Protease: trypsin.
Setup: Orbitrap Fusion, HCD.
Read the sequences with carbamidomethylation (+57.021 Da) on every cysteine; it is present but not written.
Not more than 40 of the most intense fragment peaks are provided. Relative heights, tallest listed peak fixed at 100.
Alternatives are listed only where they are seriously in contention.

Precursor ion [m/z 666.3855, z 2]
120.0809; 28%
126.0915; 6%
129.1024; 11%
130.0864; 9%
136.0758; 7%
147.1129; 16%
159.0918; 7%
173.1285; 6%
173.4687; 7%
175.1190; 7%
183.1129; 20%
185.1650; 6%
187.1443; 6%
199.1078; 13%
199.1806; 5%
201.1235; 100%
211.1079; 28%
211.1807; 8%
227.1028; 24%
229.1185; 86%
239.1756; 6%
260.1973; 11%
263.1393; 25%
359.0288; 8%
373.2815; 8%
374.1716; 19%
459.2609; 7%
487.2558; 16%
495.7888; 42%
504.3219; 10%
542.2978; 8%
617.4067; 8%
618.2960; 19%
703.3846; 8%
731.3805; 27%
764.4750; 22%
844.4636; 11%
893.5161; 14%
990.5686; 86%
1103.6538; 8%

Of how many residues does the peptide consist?
It has 11 residues.

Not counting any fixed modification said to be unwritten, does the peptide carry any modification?
No reportable modification.

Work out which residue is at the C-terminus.
K = lysine.

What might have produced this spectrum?
EVIPEFLMLLK, almost certain

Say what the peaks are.
120.0809 [immonium F]; 129.1024 [y1-H2O]; 130.0864 [y1-NH3]; 147.1129 [y1]; 199.1078 [int PE-CO]; 201.1235 [a2]; 211.1079 [b2-H2O]; 227.1028 [int PE]; 229.1185 [b2]; 260.1973 [y2]; 373.2815 [y3]; 374.1716 [int PEF]; 487.2558 [int IPEF]; 495.7888 [y8++]; 504.3219 [y4]; 617.4067 [y5]; 618.2960 [int PEFLM]; 731.3805 [int PEFLML]; 764.4750 [y6]; 893.5161 [y7]; 990.5686 [y8]; 1103.6538 [y9]

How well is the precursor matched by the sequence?
Theory gives m/z 666.3858; the error is then -0.4 ppm.